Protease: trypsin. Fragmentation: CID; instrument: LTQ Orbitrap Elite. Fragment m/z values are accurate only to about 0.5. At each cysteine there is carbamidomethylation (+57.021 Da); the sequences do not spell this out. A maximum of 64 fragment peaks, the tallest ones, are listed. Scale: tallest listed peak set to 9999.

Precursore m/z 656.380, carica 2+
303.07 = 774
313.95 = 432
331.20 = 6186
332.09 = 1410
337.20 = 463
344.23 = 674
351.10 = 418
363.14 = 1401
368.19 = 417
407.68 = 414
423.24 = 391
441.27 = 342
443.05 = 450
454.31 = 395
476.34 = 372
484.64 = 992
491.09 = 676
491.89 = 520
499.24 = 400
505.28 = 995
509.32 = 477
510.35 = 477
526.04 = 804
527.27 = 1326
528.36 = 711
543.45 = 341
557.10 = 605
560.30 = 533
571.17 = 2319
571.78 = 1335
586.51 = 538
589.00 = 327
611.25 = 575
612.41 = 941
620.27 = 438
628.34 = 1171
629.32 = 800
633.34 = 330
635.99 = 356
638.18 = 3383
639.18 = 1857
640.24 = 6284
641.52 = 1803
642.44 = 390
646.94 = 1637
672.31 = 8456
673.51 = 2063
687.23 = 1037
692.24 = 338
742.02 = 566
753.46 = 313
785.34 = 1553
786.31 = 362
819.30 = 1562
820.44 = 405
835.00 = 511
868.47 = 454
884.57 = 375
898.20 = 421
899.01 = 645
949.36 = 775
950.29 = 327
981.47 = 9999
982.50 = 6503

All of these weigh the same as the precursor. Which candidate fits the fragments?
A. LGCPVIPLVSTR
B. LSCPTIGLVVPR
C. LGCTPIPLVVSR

Candidate A. How many b and y ions match? 13 for A, 4 for B and 6 for C.

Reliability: 99%
Fragment assignments: 981.47 = y9+, 672.31 = y6+, 982.50 = y9+ iso1, 640.24 = b6+, 331.20 = b3+, 571.17 = y10++, 673.51 = y6+ iso1, 785.34 = y7+, 363.14 = y3+, 527.27 = b5+, 949.36 = b9+, 303.07 = a3+, 499.24 = a5+, 884.57 = y8+, 786.31 = y7+ iso1, 950.29 = b9+ iso1